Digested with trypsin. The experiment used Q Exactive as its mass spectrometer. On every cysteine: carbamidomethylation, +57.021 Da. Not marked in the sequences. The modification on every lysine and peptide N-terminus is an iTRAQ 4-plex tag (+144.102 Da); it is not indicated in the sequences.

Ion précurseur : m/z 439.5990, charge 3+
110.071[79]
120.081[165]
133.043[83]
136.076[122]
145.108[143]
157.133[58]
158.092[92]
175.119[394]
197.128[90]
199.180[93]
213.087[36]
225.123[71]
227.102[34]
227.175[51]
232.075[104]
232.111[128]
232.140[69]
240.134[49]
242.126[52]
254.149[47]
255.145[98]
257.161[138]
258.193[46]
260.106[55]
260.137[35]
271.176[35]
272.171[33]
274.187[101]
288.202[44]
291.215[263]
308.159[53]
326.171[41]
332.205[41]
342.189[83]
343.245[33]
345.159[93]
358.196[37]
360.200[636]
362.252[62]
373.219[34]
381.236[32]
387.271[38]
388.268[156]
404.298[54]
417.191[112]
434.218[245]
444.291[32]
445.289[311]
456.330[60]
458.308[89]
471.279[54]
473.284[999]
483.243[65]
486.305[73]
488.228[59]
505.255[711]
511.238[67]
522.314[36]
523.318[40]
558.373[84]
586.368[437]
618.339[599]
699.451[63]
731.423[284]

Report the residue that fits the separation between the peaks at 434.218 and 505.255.
They sit 71.037 apart, and that matches alanine (A) (residue mass 71.037).

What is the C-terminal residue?
R, that is, arginine.

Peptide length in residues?
Residue count: 10.

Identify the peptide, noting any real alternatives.
SQLLLLACVR (prob. 99%)

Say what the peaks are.
133.043  imm. C(cam)
145.108  tag ion
158.092  y1-NH3+
175.119  y1+
199.180  int LL-CO
227.175  int LL
232.075  int AC
232.111  int CV-CO
232.140  b1+
257.161  y2-NH3+
260.106  int CV
274.187  y2+
332.205  a2+
342.189  b2-H2O+
345.159  int LAC
360.200  b2+
417.191  y3-NH3+
434.218  y3+
445.289  a3+
473.284  b3+
488.228  y4-NH3+
505.255  y4+
558.373  a4+
586.368  b4+
618.339  y5+
699.451  b5+
731.423  y6+

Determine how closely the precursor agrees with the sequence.
We calculate m/z 439.5995, so the error is -1.2 ppm.

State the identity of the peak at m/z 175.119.
What appears at m/z 175.119 is y1+, namely the last residue (R), charge 1+.

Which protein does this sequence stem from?
Endoplasmic reticulum aminopeptidase 1 (Erap1, Q9EQH2), residues 718 to 727.